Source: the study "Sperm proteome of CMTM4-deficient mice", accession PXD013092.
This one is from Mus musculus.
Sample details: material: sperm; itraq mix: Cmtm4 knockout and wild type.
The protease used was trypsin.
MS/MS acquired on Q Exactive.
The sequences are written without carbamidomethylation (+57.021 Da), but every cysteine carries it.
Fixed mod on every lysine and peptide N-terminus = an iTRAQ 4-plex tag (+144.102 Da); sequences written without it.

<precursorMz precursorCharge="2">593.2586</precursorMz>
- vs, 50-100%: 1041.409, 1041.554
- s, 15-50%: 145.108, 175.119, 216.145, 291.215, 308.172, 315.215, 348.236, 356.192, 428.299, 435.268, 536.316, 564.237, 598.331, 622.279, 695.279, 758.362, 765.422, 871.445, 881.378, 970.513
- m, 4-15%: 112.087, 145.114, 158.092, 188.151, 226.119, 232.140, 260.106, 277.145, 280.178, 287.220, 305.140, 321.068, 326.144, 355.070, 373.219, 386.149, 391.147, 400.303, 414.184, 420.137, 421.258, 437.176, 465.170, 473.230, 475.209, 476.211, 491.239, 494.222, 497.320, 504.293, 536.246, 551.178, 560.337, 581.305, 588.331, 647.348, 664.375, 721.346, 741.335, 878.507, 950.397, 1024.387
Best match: CCVMMQGR
Confidence: 99%
PTMs: only the fixed ones
Calculated mass: 1184.5045 Da
Precursor mass error: -1.5 ppm
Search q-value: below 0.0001
Residues the ladder does not order: M5-Q6
Interpreted peaks: 112.09 [immonium R-NH3]; 145.11 [cleaved tag]; 158.09 [y1-NH3]; 175.12 [y1]; 232.14 [y2]; 277.15 [a1]; 305.14 [b1]; 437.18 [a2]; 465.17 [b2]; 473.23 [y4-H2O]; 491.24 [y4]; 536.25 [a3]; 564.24 [b3]; 622.28 [y5]; 695.28 [b4]; 721.35 [y6]; 881.38 [y7]